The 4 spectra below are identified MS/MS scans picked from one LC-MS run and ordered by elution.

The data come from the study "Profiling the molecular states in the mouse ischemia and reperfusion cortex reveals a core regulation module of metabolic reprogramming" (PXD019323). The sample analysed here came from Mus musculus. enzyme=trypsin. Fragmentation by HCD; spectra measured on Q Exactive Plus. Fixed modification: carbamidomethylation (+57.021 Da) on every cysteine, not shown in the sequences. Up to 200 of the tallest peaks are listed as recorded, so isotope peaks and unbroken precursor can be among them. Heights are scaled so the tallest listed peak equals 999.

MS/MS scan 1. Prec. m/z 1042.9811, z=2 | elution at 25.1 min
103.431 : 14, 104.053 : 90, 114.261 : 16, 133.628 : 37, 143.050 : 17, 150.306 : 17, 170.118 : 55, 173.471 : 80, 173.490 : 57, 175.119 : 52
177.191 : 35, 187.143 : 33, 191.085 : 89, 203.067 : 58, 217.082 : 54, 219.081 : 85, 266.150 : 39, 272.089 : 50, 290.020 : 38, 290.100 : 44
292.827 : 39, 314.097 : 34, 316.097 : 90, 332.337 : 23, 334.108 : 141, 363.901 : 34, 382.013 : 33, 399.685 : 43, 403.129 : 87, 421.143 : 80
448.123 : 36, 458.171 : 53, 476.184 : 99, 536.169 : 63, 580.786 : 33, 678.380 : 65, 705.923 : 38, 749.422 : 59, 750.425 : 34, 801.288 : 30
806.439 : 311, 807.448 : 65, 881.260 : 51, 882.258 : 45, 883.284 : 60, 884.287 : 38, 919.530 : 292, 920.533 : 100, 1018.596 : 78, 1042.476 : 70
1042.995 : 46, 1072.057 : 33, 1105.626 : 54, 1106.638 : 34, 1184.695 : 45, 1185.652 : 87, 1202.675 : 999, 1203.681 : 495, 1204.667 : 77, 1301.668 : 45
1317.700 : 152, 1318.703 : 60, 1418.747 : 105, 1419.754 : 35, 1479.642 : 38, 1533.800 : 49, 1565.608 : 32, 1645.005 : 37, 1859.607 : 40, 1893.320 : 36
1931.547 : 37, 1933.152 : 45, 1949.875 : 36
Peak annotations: 104.05 imm. M, 175.12 y1, 191.09 a2, 203.07 internal-SD, 217.08 internal-DT, 219.08 b2, 272.09 internal-SDS-H2O, 290.10 internal-SDS, 316.10 b3-H2O, 334.11 b3, 403.13 b4-H2O, 421.14 b4, 678.38 y5, 749.42 y6, 750.43 y6 isotope, 806.44 y7, 807.45 y7 isotope, 883.28 b8, 884.29 b8 isotope, 919.53 y8, 920.53 y8 isotope, 1018.60 y9, 1105.63 y10, 1106.64 y10 isotope, 1185.65 y11-NH3, 1202.68 y11, 1203.68 y11 isotope, 1317.70 y12, 1318.70 y12 isotope, 1418.75 y13, 1419.75 y13 isotope, 1533.80 y14
Rank 1: MSDSMDTDPSVLGASK(hib)TTR
Match probability: 90%
Elemental formula: C83H141N23O35S2

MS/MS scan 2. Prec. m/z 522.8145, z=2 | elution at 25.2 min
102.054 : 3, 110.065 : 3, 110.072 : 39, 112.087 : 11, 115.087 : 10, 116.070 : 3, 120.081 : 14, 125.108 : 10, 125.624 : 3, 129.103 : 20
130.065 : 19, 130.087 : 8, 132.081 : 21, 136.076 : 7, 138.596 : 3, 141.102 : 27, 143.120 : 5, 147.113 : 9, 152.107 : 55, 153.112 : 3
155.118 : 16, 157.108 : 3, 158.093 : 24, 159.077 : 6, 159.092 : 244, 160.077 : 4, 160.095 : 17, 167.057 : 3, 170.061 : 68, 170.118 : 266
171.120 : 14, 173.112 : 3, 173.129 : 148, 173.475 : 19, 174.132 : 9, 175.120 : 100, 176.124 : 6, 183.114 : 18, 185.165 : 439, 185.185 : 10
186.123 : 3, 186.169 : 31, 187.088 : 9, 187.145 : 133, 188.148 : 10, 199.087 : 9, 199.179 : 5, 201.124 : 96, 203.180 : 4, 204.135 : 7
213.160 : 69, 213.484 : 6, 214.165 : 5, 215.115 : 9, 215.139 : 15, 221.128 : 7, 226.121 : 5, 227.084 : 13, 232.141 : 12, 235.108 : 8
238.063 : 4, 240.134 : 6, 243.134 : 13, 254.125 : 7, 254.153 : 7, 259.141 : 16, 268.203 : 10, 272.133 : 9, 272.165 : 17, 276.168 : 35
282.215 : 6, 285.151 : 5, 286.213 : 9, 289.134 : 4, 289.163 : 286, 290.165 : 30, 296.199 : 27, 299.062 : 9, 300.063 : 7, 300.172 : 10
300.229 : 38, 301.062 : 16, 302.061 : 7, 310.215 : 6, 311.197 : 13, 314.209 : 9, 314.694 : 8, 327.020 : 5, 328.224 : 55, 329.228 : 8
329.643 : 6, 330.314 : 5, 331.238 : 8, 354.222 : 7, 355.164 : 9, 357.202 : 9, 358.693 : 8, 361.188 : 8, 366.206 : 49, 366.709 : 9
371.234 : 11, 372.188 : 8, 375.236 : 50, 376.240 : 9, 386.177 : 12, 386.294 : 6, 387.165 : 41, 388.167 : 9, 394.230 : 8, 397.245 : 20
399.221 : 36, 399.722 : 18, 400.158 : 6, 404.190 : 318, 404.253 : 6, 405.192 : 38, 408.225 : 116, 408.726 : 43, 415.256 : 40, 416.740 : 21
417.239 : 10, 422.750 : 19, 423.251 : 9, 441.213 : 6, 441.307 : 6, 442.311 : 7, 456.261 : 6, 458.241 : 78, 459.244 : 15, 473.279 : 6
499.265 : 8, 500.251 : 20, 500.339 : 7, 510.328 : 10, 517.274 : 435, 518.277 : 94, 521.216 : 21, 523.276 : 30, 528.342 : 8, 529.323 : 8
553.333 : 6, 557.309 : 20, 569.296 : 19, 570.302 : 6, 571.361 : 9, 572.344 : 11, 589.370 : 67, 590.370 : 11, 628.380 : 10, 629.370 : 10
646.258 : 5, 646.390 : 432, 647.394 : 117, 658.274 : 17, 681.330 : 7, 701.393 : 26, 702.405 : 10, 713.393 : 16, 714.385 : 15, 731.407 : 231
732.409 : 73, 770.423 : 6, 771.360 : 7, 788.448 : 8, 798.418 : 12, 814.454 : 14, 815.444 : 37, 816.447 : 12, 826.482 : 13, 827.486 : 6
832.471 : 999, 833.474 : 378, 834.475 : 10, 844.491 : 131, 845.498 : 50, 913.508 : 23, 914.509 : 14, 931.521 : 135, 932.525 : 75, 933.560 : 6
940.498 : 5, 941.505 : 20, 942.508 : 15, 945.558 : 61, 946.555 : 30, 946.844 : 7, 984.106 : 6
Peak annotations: 112.09 imm. R-NH3, 157.11 y1-H2O, 158.09 y1-NH3, 159.09 imm. W, 160.10 imm. W isotope, 173.13 internal-VT-CO, 174.13 internal-VT-CO isotope, 175.12 y1, 176.12 y1 isotope, 183.11 internal-VT-H2O, 185.17 a2, 186.17 a2 isotope, 201.12 internal-VT, 213.16 b2, 214.17 b2 isotope, 259.14 y2-NH3, 276.17 y2, 286.21 internal-K(hib)V-CO, 300.17 internal-IW, 314.21 internal-K(hib)V, 314.69 y5-H2O++, 375.24 y3, 376.24 y3 isotope, 397.25 internal-K(hib)VT-H2O, 408.23 y6-NH3++, 408.73 y6-NH3++ isotope, 415.26 internal-K(hib)VT, 416.74 y6++, 417.24 y6++ isotope, 456.26 b4, 458.24 internal-WGK(hib), 459.24 internal-WGK(hib) isotope, 473.28 y7++, 557.31 internal-WGK(hib)V, 571.36 y4-H2O, 572.34 y4-NH3, 589.37 y4, 590.37 y4 isotope, 628.38 y5-H2O, 629.37 y5-NH3, 646.39 y5, 647.39 y5 isotope, 814.45 y6-H2O, 815.44 y6-NH3, 816.45 y6-NH3 isotope, 832.47 y6, 833.47 y6 isotope, 834.48 y6 2nd isotope, 945.56 y7, 946.56 y7 isotope
Rank 1: VIWGK(hib)VTR
Match probability: 90%
Elemental formula: C49H81N13O12

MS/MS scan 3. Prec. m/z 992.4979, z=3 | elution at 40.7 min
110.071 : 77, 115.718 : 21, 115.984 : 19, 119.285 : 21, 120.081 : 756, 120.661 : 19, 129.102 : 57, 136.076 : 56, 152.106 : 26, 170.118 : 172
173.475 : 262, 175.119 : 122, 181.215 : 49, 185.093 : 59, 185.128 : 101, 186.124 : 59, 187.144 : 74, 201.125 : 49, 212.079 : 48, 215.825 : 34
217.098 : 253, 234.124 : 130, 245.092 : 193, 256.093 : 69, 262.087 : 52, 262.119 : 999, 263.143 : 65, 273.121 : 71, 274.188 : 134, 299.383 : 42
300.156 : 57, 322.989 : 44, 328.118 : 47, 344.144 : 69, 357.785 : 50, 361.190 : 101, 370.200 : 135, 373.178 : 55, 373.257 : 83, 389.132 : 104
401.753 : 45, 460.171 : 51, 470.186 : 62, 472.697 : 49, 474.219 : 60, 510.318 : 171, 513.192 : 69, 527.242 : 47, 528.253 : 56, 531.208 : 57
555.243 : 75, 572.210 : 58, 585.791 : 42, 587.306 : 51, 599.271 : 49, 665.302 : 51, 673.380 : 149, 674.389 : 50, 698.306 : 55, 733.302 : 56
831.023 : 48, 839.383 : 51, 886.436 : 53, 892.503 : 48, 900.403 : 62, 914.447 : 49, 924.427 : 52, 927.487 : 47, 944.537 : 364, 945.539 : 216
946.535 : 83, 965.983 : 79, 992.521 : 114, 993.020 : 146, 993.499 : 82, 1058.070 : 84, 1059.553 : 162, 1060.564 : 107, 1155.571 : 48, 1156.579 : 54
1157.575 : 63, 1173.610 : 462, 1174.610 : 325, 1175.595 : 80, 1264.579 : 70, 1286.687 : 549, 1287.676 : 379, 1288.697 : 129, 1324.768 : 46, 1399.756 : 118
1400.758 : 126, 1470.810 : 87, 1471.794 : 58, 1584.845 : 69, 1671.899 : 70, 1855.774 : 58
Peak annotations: 110.07 imm. H, 120.08 imm. F, 136.08 imm. Y, 175.12 y1, 185.13 internal-IA, 234.12 a2, 245.09 b2-NH3, 262.12 b2, 273.12 internal-SNA, 274.19 y2, 300.16 internal-DIA, 344.14 internal-DDI, 361.19 b3, 373.26 y3, 389.13 internal-GTDD, 460.17 internal-EESN, 510.32 y4, 587.31 y9++, 673.38 y5, 674.39 y5 isotope, 944.54 y7, 945.54 y7 isotope, 946.54 y7 2nd isotope, 1059.55 y8, 1060.56 y8 isotope, 1155.57 y9-H2O, 1156.58 y9-NH3, 1157.58 y9-NH3 isotope, 1173.61 y9, 1174.61 y9 isotope, 1286.69 y10, 1399.76 y11, 1400.76 y11 isotope, 1470.81 y12, 1584.85 y13, 1671.90 y14
Rank 1: FNVGTDDIAIEESNAIINDGK(hib)YHVVR
Match probability: 90%
Elemental formula: C130H203N35O45

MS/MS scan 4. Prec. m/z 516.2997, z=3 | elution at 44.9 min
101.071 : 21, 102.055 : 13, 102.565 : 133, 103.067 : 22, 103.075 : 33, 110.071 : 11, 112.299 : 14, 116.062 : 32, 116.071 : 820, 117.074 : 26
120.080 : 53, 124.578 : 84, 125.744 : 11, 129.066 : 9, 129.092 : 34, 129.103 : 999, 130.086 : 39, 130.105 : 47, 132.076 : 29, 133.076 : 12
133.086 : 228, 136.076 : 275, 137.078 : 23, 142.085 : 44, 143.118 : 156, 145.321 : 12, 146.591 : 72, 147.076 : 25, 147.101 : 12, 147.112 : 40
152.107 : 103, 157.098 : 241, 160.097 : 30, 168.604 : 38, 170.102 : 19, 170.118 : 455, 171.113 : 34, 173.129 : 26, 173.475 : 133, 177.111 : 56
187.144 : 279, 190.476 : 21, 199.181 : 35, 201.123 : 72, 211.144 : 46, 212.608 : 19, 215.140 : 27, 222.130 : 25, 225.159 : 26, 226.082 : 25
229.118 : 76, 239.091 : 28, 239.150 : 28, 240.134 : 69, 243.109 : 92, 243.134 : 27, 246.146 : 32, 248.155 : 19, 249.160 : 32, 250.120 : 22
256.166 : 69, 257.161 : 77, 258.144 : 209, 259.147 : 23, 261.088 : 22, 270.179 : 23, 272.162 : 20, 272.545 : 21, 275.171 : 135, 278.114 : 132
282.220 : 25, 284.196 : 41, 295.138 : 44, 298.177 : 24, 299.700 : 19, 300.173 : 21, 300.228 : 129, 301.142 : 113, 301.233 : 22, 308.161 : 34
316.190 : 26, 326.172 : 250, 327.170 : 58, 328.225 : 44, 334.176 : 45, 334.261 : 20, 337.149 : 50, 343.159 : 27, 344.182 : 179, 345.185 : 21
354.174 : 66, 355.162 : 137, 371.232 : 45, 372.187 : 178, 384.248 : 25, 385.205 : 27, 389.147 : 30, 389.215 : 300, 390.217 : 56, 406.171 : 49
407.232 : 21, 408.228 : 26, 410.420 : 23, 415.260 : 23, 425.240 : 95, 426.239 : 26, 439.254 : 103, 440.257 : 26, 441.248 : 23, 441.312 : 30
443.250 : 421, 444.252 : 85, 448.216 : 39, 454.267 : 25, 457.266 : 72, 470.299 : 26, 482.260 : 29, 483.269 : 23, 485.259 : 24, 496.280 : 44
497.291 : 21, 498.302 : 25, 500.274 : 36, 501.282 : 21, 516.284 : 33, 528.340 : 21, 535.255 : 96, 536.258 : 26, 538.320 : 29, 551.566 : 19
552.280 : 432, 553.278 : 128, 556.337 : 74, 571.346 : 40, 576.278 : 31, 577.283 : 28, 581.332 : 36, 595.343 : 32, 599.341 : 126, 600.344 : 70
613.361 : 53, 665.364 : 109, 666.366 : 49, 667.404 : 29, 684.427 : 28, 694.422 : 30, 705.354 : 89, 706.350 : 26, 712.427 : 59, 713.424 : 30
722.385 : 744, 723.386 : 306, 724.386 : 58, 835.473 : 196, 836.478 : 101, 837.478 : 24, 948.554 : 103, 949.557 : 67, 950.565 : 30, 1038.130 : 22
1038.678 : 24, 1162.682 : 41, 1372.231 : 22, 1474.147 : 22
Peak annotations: 101.07 imm. Q, 102.06 imm. E, 129.10 a2, 130.09 y1-NH3, 130.11 a2 isotope, 136.08 imm. Y, 137.08 imm. Y isotope, 143.12 internal-IG-CO, 147.11 y1, 157.10 b2, 171.11 internal-IG, 201.12 internal-VE-CO, 229.12 internal-VE, 243.11 internal-NQ, 250.12 internal-YN-CO, 256.17 b3, 257.16 y2-H2O, 258.14 y2-NH3, 259.15 y2-NH3 isotope, 275.17 y2, 278.11 internal-YN, 284.20 internal-LIG, 300.17 b5++, 300.23 internal-K(hib)L-CO, 301.23 internal-K(hib)L-CO isotope, 326.17 internal-EK(hib)-H2O, 328.23 internal-K(hib)L, 334.18 internal-GLY, 344.18 internal-EK(hib), 345.19 internal-EK(hib) isotope, 372.19 y3-NH3, 385.21 b4, 389.22 y3, 390.22 y3 isotope, 406.17 internal-YNQ, 425.24 internal-VEK(hib)-H2O, 439.25 internal-EK(hib)L-H2O, 440.26 internal-EK(hib)L-H2O isotope, 443.25 internal-VEK(hib), 444.25 internal-VEK(hib) isotope, 457.27 internal-EK(hib)L, 497.29 y12+++, 535.26 y4-NH3, 536.26 y4-NH3 isotope, 552.28 y4, 553.28 y4 isotope, 556.34 internal-VEK(hib)L, 571.35 a5, 581.33 b5-H2O, 599.34 b5, 600.34 b5 isotope, 665.36 y5, 666.37 y5 isotope, 684.43 a6, 694.42 b6-H2O, 705.35 y6-NH3, 712.43 b6, 713.42 b6 isotope, 722.39 y6, 723.39 y6 isotope, 724.39 y6 2nd isotope, 835.47 y7, 836.48 y7 isotope, 837.48 y7 2nd isotope, 948.55 y8, 949.56 y8 isotope, 950.57 y8 2nd isotope, 1162.68 y9
Rank 1: GVVEK(hib)LIGLYNQK
Match probability: 90%
Elemental formula: C71H119N17O21